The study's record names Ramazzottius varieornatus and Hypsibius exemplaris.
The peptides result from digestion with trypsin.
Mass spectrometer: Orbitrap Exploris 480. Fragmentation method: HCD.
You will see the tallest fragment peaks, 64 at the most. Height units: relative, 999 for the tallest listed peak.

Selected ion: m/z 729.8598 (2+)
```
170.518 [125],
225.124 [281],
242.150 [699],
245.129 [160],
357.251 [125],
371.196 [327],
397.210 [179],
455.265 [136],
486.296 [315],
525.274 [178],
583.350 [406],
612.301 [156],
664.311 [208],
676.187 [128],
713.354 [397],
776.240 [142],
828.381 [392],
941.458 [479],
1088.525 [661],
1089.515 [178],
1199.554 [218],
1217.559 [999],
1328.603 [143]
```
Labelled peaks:
397.210  y3+
525.274  y4+
612.301  y5+
713.354  y6+
828.381  y7+
941.458  y8+
1088.525  y9+
1217.559  y10+
242.150  b2+
371.196  b3+
1199.554  y10-H2O+
1328.603  y11-NH3+
664.311  y11-H2O++
225.124  b2-NH3+
Proposed sequence: LQEFLDTSQYSK (prob. 99%)
Mass error: +0.8 ppm
Explained intensity: 76%
Bonds covered: 8 of 11
From protein: phosphoethanolamine N-methyltransferase (RvY_15158-1, A0A1D1VV98)
Protein positions: 224-235
Order not fixed by the main ion series: L1-Q2, Y10-K12